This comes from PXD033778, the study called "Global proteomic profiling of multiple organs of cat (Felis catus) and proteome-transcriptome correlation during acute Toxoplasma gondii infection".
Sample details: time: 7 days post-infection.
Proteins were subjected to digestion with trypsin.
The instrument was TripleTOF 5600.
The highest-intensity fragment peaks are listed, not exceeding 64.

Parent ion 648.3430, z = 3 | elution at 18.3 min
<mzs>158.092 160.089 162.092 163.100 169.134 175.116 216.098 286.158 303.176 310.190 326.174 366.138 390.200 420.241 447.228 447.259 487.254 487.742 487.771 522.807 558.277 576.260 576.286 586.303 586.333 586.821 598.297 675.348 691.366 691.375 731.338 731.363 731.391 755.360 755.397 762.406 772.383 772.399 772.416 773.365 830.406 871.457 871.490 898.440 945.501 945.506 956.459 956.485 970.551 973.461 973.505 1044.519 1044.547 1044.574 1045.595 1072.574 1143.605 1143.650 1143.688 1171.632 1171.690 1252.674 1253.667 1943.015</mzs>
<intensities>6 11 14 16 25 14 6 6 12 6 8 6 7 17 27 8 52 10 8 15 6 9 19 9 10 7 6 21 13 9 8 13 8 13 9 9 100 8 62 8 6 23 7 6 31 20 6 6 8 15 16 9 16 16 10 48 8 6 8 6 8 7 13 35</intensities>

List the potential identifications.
{"[iTRAQ8plex]-DRDGPQVVPVEGSQR": 0.99}

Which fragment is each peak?
y1-17 (158.092), y1 (175.116), y2 (303.176), PVE internal (326.174), b1 (420.241), y4 (447.228), b6(2+) (487.254), b8(2+) (586.333), y6 (675.348), b3 (691.366), b4-17 (731.363), y7-17 (755.360), y14(2+) (762.406), y7 (772.399), y8 (871.457), a6 (945.506), b6-17 (956.485), b6 (973.505), a7 (1044.574), b7 (1072.574), a8 (1143.650), b8 (1171.632), y12 (1252.674)

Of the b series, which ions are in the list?
b1, b3, b6, b7 and b8.

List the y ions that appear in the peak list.
y1, y2, y4, y6, y7, y8, y12 and y14.